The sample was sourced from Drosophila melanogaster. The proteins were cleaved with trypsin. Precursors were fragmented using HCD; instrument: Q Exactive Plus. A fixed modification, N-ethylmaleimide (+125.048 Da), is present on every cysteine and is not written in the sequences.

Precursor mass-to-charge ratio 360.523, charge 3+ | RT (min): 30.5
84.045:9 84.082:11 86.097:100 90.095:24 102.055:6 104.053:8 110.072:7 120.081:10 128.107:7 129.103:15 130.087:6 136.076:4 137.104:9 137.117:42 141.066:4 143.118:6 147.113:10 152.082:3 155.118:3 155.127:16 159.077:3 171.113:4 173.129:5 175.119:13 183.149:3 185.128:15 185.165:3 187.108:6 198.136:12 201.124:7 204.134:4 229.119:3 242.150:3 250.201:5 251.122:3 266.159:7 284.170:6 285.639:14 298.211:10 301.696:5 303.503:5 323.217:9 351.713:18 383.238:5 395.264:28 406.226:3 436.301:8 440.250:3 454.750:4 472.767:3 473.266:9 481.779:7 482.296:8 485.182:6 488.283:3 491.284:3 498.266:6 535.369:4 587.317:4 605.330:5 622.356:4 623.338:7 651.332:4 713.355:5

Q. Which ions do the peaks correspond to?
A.
| m/z | ion |
|---|---|
| 185.13 | y1 +R(+10) |
| 298.21 | y2 +L |
| 395.26 | y3 +P |
| 198.14 | y3^2 |
| 482.30 | y4 +S |
| 485.18 | b4 |
| 84.05 | E-H2O immonium |
| 86.10 | L/I immonium |
| 102.06 | E immonium |
| 104.05 | M immonium |
| 110.07 | H immonium |

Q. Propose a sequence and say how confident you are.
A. AM(ox)HELSPLR(+10)
How sure: fairly high, 95%

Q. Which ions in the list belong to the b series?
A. b4.

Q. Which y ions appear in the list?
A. y1, y2, y3 and y4.

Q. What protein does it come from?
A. General transcription factor IIH subunit 1 (Tfb1, Q960E8), residues 547 to 555.

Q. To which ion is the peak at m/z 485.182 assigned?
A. Assignment for m/z 485.182: b4, i.e. the first 4 residues (AMHE), charge 1+.